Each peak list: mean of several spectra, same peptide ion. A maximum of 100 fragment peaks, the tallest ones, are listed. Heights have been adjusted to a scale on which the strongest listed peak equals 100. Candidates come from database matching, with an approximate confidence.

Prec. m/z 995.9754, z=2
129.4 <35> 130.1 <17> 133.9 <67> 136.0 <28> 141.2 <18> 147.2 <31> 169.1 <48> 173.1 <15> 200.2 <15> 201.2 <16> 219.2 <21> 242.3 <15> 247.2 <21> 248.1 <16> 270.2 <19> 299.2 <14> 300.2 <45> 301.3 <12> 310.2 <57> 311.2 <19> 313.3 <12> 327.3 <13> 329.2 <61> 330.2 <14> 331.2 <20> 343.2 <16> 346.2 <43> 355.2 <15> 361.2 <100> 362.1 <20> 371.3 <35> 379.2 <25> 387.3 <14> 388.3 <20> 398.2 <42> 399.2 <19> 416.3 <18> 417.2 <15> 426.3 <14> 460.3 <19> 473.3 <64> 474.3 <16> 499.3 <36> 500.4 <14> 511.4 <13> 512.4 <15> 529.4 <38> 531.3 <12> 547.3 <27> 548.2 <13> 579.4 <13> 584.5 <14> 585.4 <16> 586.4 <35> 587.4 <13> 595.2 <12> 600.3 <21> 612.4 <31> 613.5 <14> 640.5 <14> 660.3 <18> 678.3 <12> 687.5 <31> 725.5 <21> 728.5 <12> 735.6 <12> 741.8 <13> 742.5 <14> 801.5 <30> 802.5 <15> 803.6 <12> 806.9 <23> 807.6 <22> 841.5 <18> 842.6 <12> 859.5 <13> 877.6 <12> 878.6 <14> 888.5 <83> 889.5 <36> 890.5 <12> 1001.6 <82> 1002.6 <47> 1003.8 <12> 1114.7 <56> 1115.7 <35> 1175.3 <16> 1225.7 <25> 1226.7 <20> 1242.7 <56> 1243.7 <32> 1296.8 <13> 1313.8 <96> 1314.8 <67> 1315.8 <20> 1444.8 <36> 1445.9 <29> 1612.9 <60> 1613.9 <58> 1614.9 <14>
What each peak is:
- 130.1: y_1-NH3
- 147.2: y_1
- 201.2: b_2-H2O
- 219.2: b_2
- 310.2: y_2
- 361.2: b_3-H2O
- 362.1: b_3-H2O 13C
- 379.2: b_3
- 473.3: y_3
- 474.3: y_3 13C
- 529.4: b_5-H2O
- 547.3: b_5
- 548.2: b_5 13C
- 586.4: y_4
- 587.4: y_4 13C
- 660.3: b_6-H2O
- 678.3: b_6
- 687.5: y_5
- 801.5: y_6
- 802.5: y_6 13C
- 859.5: b_8-H2O
- 888.5: y_7
- 889.5: y_7 13C
- 1001.6: y_8
- 1002.6: y_8 13C
- 1114.7: y_9
- 1115.7: y_9 13C
- 1225.7: y_10-NH3
- 1226.7: y_10-NH3 13C
- 1242.7: y_10
- 1243.7: y_10 13C
- 1313.8: y_11
- 1314.8: y_11 13C
- 1444.8: y_12
- 1445.9: y_12 13C
- 1612.9: y_14
- 1613.9: y_14 13C
Matches:
#1 MSC(cam)PAMAQLLSNTLYYK: 0.99
Monoisotopic mass: 1989.9362 Da
Cleavages seen: 14 of 16
Order not shown by the fragments: M1-S2, P4-A5

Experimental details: Source organism: Zea mays. Fragmentation | HCD. Expect fragment mass errors of up to 0.5 m/z.